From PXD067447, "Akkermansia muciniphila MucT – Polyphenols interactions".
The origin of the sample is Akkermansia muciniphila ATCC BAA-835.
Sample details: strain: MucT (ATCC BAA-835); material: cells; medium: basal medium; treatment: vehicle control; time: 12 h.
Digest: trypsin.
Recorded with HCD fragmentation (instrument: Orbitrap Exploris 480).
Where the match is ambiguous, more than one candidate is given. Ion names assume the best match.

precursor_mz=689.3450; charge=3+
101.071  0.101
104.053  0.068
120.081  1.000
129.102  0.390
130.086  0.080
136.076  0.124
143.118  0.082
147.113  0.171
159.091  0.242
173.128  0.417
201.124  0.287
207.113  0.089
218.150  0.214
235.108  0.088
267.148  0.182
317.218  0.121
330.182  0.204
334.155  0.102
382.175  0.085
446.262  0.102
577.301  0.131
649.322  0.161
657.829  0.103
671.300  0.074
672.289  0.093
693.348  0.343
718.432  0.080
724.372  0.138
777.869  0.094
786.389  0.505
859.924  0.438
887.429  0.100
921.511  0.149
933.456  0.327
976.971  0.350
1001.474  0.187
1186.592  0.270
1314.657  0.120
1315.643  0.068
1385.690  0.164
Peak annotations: 147.113 [y1 +K]; 218.150 [y2 +A]; 317.218 [y3 +V]; 446.262 [y4 +E]; 577.301 [y5 +M]; 724.372 [y6 +F]; 887.429 [y7 +Y]; 1001.474 [y8 +N]; 1186.592 [y10 +GK]; 1314.657 [y11 +Q]; 657.829 [y11^2]; 1385.690 [y12 +A]; 693.348 [y12^2]; 786.389 [y13^2 +W]; 859.924 [y14^2 +F]; 933.456 [y15^2 +F]; 976.971 [y16^2 +S]; 201.124 [b2 +LS]; 129.102 [y1-H2O]; 130.086 [y1-NH3]; 649.322 [y11-NH3^2]; 777.869 [y13-NH3^2]; 330.182 [b3-H2O]; 173.128 [a2]; 207.113 [int(SF-CO)]; 235.108 [int(SF)]; 334.155 [int(FW)]; 382.175 [int(SFF)]; 101.071 [imm Q]; 104.053 [imm M]; 120.081 [imm F]; 136.076 [imm Y]; 159.091 [imm W]
Match: LSFFWAQGKNYFMEVAK
Assignment confidence: secure
Alternatives: none
Modified residues: none | Chemical formula: C100H140N22O24S | Theoretical neutral mass: 2065.0132 Da | Source protein: methylmalonyl-CoA mutase (Amuc_1983, B2UNS8) | Species: Akkermansia muciniphila